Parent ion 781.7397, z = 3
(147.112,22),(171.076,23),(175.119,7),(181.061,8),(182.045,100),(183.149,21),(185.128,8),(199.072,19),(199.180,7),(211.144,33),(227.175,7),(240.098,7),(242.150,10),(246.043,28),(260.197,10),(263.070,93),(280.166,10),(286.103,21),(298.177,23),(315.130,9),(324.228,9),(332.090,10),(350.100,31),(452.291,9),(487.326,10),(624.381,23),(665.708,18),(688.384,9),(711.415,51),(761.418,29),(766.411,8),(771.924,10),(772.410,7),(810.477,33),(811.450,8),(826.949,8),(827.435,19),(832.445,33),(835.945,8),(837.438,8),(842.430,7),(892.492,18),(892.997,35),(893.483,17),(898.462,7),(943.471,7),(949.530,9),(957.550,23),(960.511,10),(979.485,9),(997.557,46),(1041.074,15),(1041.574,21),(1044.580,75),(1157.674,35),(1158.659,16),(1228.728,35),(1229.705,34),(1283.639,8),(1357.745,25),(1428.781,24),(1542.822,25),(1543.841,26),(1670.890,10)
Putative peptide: DM(+15.99)SPLLQNAEALSFVSHNLLK
ID confidence: high, 99%
Mods: oxidation on M2
Mass error: +1.4 ppm
Share of listed intensity explained: 64%
Bond coverage: 16 of 20
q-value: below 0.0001
Protein's organism: Bdellovibrio bacteriovorus
Observed mass: 2342.197 Da
Fragment annotation:
147.112  y_1
183.149  int. PL-CO
185.128  int. AL
199.072  b_2-CH4SO
199.180  int. LL-CO
211.144  int. PL
227.175  int. LL
242.150  int. LQ
260.197  y_2
263.070  b_2
280.166  int. SPL-H2O
286.103  b_3-CH4SO
298.177  int. SPL
315.130  int. NAE
324.228  int. PLL
332.090  b_3-H2O
350.100  b_3
487.326  y_4
624.381  y_5
711.415  y_6
771.924  y_14²⁺
810.477  y_7
826.949  y_15-H2O²⁺
827.435  y_15-NH3²⁺
835.945  y_15²⁺
892.492  y_16²⁺
892.997  y_16²⁺ isotope
957.550  y_8
997.557  y_18²⁺
1041.074  y_19²⁺
1041.574  y_19²⁺ isotope
1044.580  y_9
1157.674  y_10
1357.745  y_12
1428.781  y_13
1542.822  y_14
1670.890  y_15

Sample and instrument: The sample: organism: Bdellovibrio bacteriovorus; material: cells; extract: whole cell extract; method: Q Exactive, HCD, 120 min gradient. The digestion used trypsin. MS/MS fragmentation: HCD.